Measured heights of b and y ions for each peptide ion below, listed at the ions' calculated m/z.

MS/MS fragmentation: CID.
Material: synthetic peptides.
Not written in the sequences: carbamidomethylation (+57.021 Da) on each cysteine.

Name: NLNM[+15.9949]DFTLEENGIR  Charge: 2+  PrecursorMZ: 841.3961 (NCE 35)
288.20 13 y2
342.18 11 b3
345.22 105 y3
459.27 248 y4
466.25 23 y8++
489.21 68 b4
588.31 601 y5
597.29 33 y10++
604.24 110 b5
717.35 930 y6
727.83 999 y12++
751.31 181 b6
784.37 108 y13++
830.44 443 y7
852.36 52 b7
931.48 716 y8
965.44 161 b8
1078.55 359 y9
1094.48 183 b9
1193.58 433 y10
1223.52 118 b10
1337.57 77 b11
1340.62 284 y11
1394.59 26 b12
1454.66 246 y12
1507.67 82 b13

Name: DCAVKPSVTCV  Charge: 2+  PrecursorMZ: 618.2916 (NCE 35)
276.06 120 b2
278.12 178 y2
336.16 2 b6++
347.10 341 b3
379.16 316 y3
429.21 32 b8++
445.24 23 y8++
446.17 700 b4
478.23 35 y4
479.74 94 b9++
480.76 54 y9++
559.75 999 b10++
560.78 867 y10++
565.27 43 y5
574.27 117 b5
662.32 501 y6
671.32 6 b6
758.35 45 b7
790.41 738 y7
857.42 537 b8
889.48 222 y8
958.47 398 b9
960.52 283 y9
1118.50 21 b10
1120.55 1 y10

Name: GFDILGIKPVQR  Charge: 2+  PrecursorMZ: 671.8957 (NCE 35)
205.10 28 b2
303.18 24 y2
320.12 251 b3
399.25 92 y7++
402.25 9 y3
433.21 178 b4
455.80 216 y8++
471.28 10 b9++
499.30 680 y4
512.34 375 y9++
520.81 8 b10++
546.29 103 b5
569.85 121 y10++
603.31 121 b6
627.39 603 y5
643.39 136 y11++
716.40 137 b7
740.48 202 y6
797.50 999 y7
844.49 10 b8
910.58 367 y8
941.55 9 b9
1023.67 11 y9
1040.61 8 b10
1138.69 11 y10
1168.67 31 b11

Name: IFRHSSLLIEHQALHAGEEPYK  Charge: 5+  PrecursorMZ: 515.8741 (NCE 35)
147.11 17 y1
185.44 21 b4+++
204.12 2 y3++
209.13 16 b3++
243.47 35 b6+++
261.16 34 b2
277.66 144 b4++
281.16 17 b7+++
310.18 15 y2
321.18 61 b5++
333.16 18 y5++
361.67 29 y6++
364.70 35 b6++
372.19 12 y10+++
397.19 124 y7++
407.23 210 y3
414.88 41 y11+++
417.26 33 b3
421.24 104 b7++
445.25 223 b11+++
460.56 266 y12+++
465.72 102 y8++
477.78 206 b8++
487.94 385 b12+++
503.58 250 y13+++
534.32 124 b9++
536.27 113 y4
541.27 149 y14+++
549.31 64 b14+++
554.32 121 b4
557.78 107 y10++
578.97 201 y15+++
595.00 338 b15+++
598.84 142 b10++
616.66 999 y16+++
618.68 53 b16+++
621.81 214 y11++
637.68 44 b17+++
641.35 9 b5
645.67 195 y17+++
665.31 109 y5
674.68 109 y18+++
680.70 135 b18+++
690.34 136 y12++
720.37 16 y19+++
722.34 226 y6
723.71 401 b19+++
728.38 15 b6
731.40 29 b12++
754.86 46 y13++
756.06 139 b20+++
766.92 68 b13++
772.40 10 y20+++
793.37 129 y7
811.40 63 y14++
821.42 4 y21+++
823.46 174 b14++
841.47 22 b7
867.94 43 y15++
891.99 8 b15++
927.51 3 b16++
954.55 17 b8
1067.64 2 b9
1114.55 14 y10
1196.68 4 b10

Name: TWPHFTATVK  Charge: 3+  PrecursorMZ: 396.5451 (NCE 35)
147.11 10 y1
174.12 2 y3++
246.18 2 y2
260.16 192 y5++
288.13 291 b2
333.69 20 y6++
335.16 7 b5++
347.23 5 y3
385.19 16 b3
385.68 16 b6++
402.22 18 y7++
418.27 7 y4
421.20 2 b7++
450.75 999 y8++
519.31 14 y5
521.26 6 b9++
522.25 26 b4
543.79 46 y9++
666.38 24 y6
669.31 1 b5
770.36 1 b6
803.44 1 y7
942.45 2 b8

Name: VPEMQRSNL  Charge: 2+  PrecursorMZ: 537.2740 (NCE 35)
197.13 23 b2
246.14 4 y2
309.17 1 y5++
326.17 26 b3
333.18 6 y3
371.19 5 b6++
374.69 2 y6++
414.71 3 b7++
439.21 5 y7++
457.21 23 b4
471.73 78 b8++
487.74 999 y8++
489.28 43 y4
585.27 11 b5
617.34 61 y5
741.37 14 b6
748.38 91 y6
828.40 10 b7
877.42 109 y7
942.45 4 b8
974.47 34 y8

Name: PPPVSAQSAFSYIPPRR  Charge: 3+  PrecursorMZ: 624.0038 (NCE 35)
166.11 1 y2++
175.12 2 y1
195.11 12 b2
263.17 23 y4++
292.17 1 b3
331.22 8 y2
391.23 14 b4
401.24 12 y6++
428.27 8 y3
478.27 17 b5
518.29 31 y8++
525.33 95 y4
549.30 22 b6
553.81 25 y9++
597.32 80 y10++
638.41 8 y5
661.35 44 y11++
677.36 19 b7
696.87 51 y12++
740.39 259 y13++
764.39 22 b8
789.92 38 y14++
801.47 20 y6
835.43 41 b9
838.45 999 y15++
848.45 31 b16++
886.98 216 y16++
982.50 5 b10
1035.57 2 y8
1069.53 5 b11
1193.64 1 y10
1232.59 8 b12
1345.68 4 b13
1392.74 1 y12
1442.73 1 b14
1479.77 1 y13

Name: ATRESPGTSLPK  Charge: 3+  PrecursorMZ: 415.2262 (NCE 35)
147.11 15 y1
165.10 1 b3++
173.09 36 b2
179.13 1 y3++
222.64 12 y4++
229.62 20 b4++
244.17 108 y2
273.14 630 b5++
273.17 630 y5++
301.68 3 y6++
321.66 373 b6++
329.19 17 b3
350.17 942 b7++
350.21 942 y7++
357.25 71 y3
393.72 48 y8++
400.70 256 b8++
444.21 262 b9++
444.28 262 y4
458.24 53 b4
458.24 53 y9++
500.76 70 b10++
545.27 999 b5
545.33 999 y5
549.28 31 b11++
586.82 31 y11++
602.35 213 y6
699.34 170 b7
699.40 170 y7
786.44 3 y8
800.39 9 b8
887.42 4 b9

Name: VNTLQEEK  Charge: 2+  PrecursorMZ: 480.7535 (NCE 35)
147.11 63 y1
214.12 323 b2
267.13 11 y4++
276.16 142 y2
315.17 133 b3
323.67 12 y5++
374.20 79 y6++
405.20 124 y3
428.25 143 b4
431.22 195 y7++
533.26 265 y4
556.31 62 b5
646.34 318 y5
685.35 127 b6
747.39 999 y6
814.39 104 b7
861.43 154 y7

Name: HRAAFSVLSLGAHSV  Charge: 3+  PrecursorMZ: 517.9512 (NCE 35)
147.59 3 b2++
183.11 7 b3++
205.12 22 y2
207.11 5 y4++
292.16 57 b5++
292.16 57 y6++
294.17 4 b2
335.67 72 b6++
335.68 72 y7++
342.18 38 y3
365.20 3 b3
385.21 483 b7++
392.22 141 y8++
413.21 150 y4
436.24 22 b4
441.75 999 b8++
441.76 999 y9++
470.24 873 y5
485.27 392 b9++
485.27 392 y10++
541.81 315 b10++
570.32 245 b11++
583.31 279 b5
583.32 279 y6
594.32 10 y12++
605.84 106 b12++
670.34 636 b6
670.35 636 y7
674.37 180 b13++
707.89 8 y14++
717.88 67 b14++
769.41 222 b7
783.44 189 y8
882.49 63 b8
882.50 63 y9
969.53 19 b9
969.54 19 y10
1116.60 1 y11
1139.63 1 b11

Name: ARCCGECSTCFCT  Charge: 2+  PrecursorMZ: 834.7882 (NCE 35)
280.10 84 y2
388.18 19 b3
427.16 73 y3
491.17 5 b8++
548.21 54 b4
587.20 115 y4
605.23 37 b5
621.71 35 b10++
688.24 91 y5
695.24 240 b11++
734.27 226 b6
775.26 999 b12++
775.27 999 y6
799.27 95 y12++
894.30 187 b7
935.31 146 y7
981.33 123 b8
1064.35 48 y8
1082.38 293 b9
1121.37 43 y9
1242.41 260 b10
1281.40 16 y10
1389.48 329 b11
1441.43 48 y11